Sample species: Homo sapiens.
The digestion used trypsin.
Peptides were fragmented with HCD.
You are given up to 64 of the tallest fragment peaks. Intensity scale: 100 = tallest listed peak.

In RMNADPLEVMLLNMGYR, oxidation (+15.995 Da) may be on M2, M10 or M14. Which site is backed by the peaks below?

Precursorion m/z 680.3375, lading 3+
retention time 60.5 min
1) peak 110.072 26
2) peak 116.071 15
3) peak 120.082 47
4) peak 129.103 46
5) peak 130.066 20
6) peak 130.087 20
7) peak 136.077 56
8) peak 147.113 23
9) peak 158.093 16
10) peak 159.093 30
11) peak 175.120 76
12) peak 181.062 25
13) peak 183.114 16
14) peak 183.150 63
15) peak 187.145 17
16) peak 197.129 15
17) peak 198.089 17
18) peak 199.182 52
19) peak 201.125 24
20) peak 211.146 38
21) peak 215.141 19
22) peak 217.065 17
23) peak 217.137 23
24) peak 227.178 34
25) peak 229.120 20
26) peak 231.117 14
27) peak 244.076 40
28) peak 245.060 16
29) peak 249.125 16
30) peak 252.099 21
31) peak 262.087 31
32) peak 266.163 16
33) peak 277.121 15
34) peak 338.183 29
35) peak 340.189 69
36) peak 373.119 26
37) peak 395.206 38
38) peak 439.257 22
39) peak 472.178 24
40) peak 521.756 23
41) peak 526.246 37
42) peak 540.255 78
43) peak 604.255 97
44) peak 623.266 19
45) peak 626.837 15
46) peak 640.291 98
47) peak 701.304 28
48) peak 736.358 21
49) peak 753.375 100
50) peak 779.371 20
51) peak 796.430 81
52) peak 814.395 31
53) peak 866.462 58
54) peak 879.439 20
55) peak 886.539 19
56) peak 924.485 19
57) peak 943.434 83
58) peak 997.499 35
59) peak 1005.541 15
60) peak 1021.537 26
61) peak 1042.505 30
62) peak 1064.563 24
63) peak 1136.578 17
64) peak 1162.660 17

Answer: M2 (RM(ox)NADPLEVMLLNMGYR). M2 accounts for b5 at 604.255, b8 at 943.434 and y8 at 997.499, which M10 cannot do. M2 accounts for b5 at 604.255, y5 at 640.291 and y6 at 753.375, which M14 cannot do.

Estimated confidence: firm
Annotated peaks:
  753.375 y6
  640.291 y5
  604.255 b5
  943.434 b8
  540.255 b5-CH4SO
  175.120 y1
  340.189 int(PLE)
  183.150 int(PL-CO)
  866.462 y7
  136.077 Y immonium
  199.182 int(LL-CO)
  395.206 y3
  211.146 int(PL)
  526.246 y4
  997.499 y8
  227.178 int(LL)
  814.395 b7
  262.087 int(M(ox)N)
  1042.505 b9
  338.183 y2
  701.304 b6
  201.125 int(EV-CO)
  521.756 b9^2
  439.257 int(PLEV)
  879.439 b8-CH4SO
  229.120 int(EV)
  623.266 y5-NH3
  158.093 y1-NH3
  231.117 int(VM)